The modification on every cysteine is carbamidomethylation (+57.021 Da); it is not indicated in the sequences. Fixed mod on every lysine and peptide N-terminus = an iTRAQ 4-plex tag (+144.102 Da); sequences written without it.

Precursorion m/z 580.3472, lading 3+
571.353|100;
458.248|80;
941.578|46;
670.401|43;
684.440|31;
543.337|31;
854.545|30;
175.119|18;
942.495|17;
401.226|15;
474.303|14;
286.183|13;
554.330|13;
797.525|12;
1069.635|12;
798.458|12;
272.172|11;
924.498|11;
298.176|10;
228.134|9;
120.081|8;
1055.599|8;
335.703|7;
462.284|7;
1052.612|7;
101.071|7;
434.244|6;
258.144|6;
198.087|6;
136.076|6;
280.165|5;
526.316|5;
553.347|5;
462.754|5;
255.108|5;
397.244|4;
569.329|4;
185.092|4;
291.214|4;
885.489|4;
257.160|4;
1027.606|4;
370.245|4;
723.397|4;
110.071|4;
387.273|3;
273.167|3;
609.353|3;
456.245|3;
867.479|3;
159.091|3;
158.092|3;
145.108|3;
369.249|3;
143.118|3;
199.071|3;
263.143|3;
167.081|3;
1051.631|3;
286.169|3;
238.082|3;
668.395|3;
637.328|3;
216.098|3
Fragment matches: [(175.119, "y1"), (387.273, "y3"), (474.303, "y4"), (571.353, "y5"), (286.183, "y5²⁺"), (684.440, "y6"), (797.525, "y7"), (854.545, "y8"), (941.578, "y9"), (1069.635, "y10"), (273.167, "b2"), (401.226, "b3"), (458.248, "b4"), (670.401, "b6"), (798.458, "b7"), (885.489, "b8"), (1055.599, "b10"), (158.092, "y1-NH3"), (257.160, "y2-NH3"), (370.245, "y3-NH3"), (553.347, "y5-H2O"), (554.330, "y5-NH3"), (462.284, "y9-H2O²⁺"), (1051.631, "y10-H2O"), (1052.612, "y10-NH3"), (526.316, "y10-H2O²⁺"), (867.479, "b8-H2O"), (924.498, "b9-H2O"), (1027.606, "a10"), (167.081, "int(PS-H2O)"), (185.092, "int(PS)"), (198.087, "int(QS-H2O)"), (216.098, "int(QS)"), (228.134, "int(VQ)"), (258.144, "int(SGL)"), (280.165, "int(IPS-H2O)"), (298.176, "int(IPS)"), (397.244, "int(PSLV)"), (101.071, "imm Q"), (145.108, "tag ion")]
Ranking:
1. GAQGIVQSGLIPSLVR - very strong, 99%
Modified residues: only the fixed ones | Share of listed intensity explained: 80% | Bonds covered: 12 of 15

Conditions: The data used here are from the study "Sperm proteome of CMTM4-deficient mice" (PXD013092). The sample comes from Mus musculus. Sample conditions: material: sperm; itraq mix: Cmtm4 knockout and wild type. Proteins were cut into peptides with trypsin. What were the spectra measured on? Q Exactive.